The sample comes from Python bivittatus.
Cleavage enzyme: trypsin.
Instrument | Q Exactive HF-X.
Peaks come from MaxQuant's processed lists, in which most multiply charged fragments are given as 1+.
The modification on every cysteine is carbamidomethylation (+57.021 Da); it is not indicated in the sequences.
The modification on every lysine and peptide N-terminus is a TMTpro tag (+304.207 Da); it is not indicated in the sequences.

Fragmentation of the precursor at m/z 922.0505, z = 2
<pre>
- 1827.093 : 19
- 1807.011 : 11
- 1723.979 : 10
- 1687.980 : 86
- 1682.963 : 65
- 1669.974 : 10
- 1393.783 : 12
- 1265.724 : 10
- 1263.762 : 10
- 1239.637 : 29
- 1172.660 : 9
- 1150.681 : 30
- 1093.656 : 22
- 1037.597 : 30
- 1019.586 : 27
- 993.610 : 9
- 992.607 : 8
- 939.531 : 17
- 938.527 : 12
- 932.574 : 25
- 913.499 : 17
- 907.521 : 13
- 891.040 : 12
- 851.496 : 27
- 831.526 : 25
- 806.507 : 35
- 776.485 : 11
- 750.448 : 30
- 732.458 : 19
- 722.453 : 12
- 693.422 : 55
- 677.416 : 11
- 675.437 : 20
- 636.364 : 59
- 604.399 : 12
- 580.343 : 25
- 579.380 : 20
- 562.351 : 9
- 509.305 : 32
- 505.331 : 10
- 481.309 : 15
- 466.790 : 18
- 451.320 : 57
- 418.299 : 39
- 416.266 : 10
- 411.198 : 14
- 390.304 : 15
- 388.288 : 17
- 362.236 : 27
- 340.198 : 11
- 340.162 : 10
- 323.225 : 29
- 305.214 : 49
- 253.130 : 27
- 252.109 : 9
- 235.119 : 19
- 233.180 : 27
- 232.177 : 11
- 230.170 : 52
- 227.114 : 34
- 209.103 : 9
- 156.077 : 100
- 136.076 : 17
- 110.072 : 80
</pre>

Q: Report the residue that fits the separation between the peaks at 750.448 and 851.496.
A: Here the gap is 101.048, a match for threonine (T) with its residue mass of 101.048.

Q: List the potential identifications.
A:
#1 GFAGLTSVINQK (99%)

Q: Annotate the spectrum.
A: y1 at 451.320 | y3 at 693.422 | intact tag at 305.214 | y4 at 806.507 | b2 at 509.305 | b8 at 1037.597 | b5 at 750.448 | b9 at 1150.681 | b6 at 851.496 | b8-H2O at 1019.586 | b1 at 362.236 | b3 at 580.343 | y7 at 1093.656 | y2 at 579.380 | a2 at 481.309 | a5 at 722.453 | b7 at 938.527 | y9 at 1263.762 | y2-NH3 at 562.351 | y6 M+1 at 993.610 | y6 at 992.607

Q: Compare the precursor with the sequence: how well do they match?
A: The m/z calculates to 922.0503, so the error is +0.2 ppm.